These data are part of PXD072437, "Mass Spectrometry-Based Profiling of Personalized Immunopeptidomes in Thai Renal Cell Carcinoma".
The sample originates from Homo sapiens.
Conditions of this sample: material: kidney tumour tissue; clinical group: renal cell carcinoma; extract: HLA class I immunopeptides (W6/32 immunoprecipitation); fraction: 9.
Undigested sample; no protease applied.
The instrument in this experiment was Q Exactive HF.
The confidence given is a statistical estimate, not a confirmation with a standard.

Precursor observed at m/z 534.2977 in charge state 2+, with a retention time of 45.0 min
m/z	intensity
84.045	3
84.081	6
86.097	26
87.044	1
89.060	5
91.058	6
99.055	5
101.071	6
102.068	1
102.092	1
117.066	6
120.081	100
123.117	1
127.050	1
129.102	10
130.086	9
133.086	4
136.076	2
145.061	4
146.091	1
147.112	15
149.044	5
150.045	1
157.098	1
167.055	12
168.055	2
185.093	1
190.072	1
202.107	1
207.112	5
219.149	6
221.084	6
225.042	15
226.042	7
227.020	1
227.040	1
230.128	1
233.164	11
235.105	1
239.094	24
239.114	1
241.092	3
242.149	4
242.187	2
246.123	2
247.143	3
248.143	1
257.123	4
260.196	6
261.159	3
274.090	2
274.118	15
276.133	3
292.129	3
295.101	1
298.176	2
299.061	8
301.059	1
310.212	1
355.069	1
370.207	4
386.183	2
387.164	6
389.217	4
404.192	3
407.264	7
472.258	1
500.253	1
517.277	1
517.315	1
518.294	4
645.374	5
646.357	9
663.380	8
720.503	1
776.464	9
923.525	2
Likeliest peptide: GSFLQQFLK - 99%
Monoisotopic mass: 1066.5811 Da; Precursor error: -0.3 ppm; Share of listed intensity explained: 65%; Backbone bonds with an ion: 6 of 8; Protein's organism: Homo sapiens; Precursor neutral mass: 1066.581 Da; Order not shown by the fragments: G1-S2
Assignments:
y1 147.112
y2 260.196
y3 407.264
y5 663.380
y6 776.464
y7 923.525
b2 145.061
b3 292.129
y1-H2O 129.102
y1-NH3 130.086
y2-H2O 242.187
y4-H2O 517.315
y4-NH3 518.294
y5-NH3 646.357
b2-H2O 127.050
b3-H2O 274.118
a2 117.066
internal SF-CO 207.112
internal FL-CO 233.164
internal SF 235.105
internal LQ 242.149
internal QQ 257.123
internal FL 261.159
internal QF 276.133
internal LQQ 370.207
internal FLQ 389.217
internal QQF 404.192
internal FLQQ 517.277
immonium Q-NH3 84.045
immonium K-NH3 84.081
immonium L/I 86.097
immonium Q 101.071
immonium F 120.081